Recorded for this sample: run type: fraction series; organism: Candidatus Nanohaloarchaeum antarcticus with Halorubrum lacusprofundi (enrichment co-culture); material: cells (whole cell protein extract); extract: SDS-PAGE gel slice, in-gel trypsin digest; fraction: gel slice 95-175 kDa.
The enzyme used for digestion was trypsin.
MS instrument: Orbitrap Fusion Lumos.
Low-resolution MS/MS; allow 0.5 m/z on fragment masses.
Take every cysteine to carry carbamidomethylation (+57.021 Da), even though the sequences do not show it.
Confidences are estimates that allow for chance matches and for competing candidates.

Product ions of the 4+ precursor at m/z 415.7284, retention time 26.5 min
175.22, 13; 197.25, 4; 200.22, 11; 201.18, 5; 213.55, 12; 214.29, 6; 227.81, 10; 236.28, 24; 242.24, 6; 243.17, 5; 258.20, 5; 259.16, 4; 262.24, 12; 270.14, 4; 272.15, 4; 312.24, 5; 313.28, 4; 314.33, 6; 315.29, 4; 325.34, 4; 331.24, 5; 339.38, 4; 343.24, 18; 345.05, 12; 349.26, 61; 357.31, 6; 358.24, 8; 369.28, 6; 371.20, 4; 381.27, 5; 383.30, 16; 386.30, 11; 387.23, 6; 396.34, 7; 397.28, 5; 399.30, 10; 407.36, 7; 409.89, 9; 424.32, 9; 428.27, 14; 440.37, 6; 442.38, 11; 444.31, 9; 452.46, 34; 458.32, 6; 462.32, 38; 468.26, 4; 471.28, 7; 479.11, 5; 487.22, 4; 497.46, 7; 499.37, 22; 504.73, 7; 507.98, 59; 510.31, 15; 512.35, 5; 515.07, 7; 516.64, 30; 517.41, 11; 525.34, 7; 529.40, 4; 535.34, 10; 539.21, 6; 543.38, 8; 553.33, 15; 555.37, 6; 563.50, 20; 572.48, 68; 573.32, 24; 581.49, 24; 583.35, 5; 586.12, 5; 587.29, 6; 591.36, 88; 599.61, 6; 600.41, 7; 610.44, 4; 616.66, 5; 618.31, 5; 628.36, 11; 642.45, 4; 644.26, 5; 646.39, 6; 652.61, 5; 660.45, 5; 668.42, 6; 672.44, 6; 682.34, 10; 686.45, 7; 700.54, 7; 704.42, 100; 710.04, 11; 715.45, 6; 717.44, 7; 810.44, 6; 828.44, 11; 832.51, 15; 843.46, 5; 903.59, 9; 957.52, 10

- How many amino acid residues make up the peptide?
  Length: 15 residues.

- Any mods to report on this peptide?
  The answer is no.

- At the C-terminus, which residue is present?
  It is arginine (R).

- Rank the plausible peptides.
  LKDAAEEAKIELSSR
Est. probability: 99%

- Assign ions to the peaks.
  y1 at 175.22 | a2 at 214.29 | b2 at 242.24 | y2 at 262.24 | y3-H2O at 331.24 | y9+++ at 345.05 | y3 at 349.26 | b3 at 357.31 | b4 at 428.27 | y4-H2O at 444.31 | y8++ at 452.46 | y4 at 462.32 | b5 at 499.37 | y9-H2O++ at 507.98 | y14+++ or y9++ at 516.64 | b10++ at 535.34 | y10-H2O++ at 572.48 | y10++ at 581.49 | y5 at 591.36 | b6 at 628.36 | y6-H2O at 686.45 | y6 at 704.42 | y13++ at 710.04 | b8 at 828.44 | y7 at 832.51 | y8 at 903.59

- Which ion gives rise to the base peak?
  At m/z 704.42: y6, corresponding to the last 6 residues (IELSSR), charge 1+.